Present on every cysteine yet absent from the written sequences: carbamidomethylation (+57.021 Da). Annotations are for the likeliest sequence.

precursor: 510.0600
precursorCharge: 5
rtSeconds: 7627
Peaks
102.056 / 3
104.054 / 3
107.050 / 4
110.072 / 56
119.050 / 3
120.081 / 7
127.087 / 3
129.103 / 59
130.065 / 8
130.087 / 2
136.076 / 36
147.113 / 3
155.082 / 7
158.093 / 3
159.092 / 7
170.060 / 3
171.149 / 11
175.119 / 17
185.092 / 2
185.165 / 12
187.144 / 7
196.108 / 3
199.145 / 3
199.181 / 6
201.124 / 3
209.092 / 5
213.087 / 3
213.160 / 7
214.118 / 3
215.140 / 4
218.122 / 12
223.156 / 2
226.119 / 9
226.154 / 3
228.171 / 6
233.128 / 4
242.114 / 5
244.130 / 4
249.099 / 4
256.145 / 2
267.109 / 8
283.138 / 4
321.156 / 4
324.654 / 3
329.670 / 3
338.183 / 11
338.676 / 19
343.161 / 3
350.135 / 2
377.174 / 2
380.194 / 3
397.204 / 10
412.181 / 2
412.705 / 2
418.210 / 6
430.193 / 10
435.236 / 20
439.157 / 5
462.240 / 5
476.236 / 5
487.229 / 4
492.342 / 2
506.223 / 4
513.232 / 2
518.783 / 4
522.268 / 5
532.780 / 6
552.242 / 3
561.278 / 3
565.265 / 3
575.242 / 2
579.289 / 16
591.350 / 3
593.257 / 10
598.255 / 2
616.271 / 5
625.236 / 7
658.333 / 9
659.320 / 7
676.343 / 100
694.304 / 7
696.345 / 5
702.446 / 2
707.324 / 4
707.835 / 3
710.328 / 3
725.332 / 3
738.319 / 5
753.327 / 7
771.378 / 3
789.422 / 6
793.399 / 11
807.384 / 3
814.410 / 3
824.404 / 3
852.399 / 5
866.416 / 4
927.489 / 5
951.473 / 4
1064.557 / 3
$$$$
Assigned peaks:
- y6, 676.343
- Imm-H, 110.072
- Imm-Y, 136.076
- y3, 435.236
- y6++, 338.676
- y1, 175.119
- y5, 579.289
- int. LV-CO, 185.165
- y3++, 218.122
- y2, 338.183
- int. VV-CO, 171.149
- b4, 430.193
- b5, 593.257
- y6-H2O, 658.333
- b2-H2O, 226.119
- int. EH, 267.109
- int. TL-CO, 187.144
- Imm-W, 159.092
- y6-NH3, 659.320
- b6, 694.304
- int. PG, 155.082
- int. LV, 213.160
- y3-NH3, 418.210
- y7, 789.422
- int. VK, 228.171
- int. PGS, 242.114
- int. GDEH, 439.157
- y4, 522.268
- int. KWGD, 487.229
- int. TL, 215.140
- b2, 244.130
- y12++, 707.324
- int. EH-H2O, 249.099
- b3-H2O, 283.138
- y2-NH3, 321.156
- b7, 807.384
- a5, 565.265
- y13++, 771.378
- y1-NH3, 158.093
- int. EHI, 380.194
- y5-H2O, 561.278
- y6-H2O++, 329.670
- int. VV, 199.145
- Imm-E, 102.056
- int. PG-CO, 127.087
- b4-H2O, 412.181
- int. SP, 185.092
- b5-H2O, 575.242
- int. GEY, 350.135
Shortlist:
1. DKGEYTLVVKWGDEHIPGSPYR	99%
Modified residues: none
Taxon: Homo sapiens

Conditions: This one is from Homo sapiens. Digestion enzyme: trypsin. Fragmented using HCD.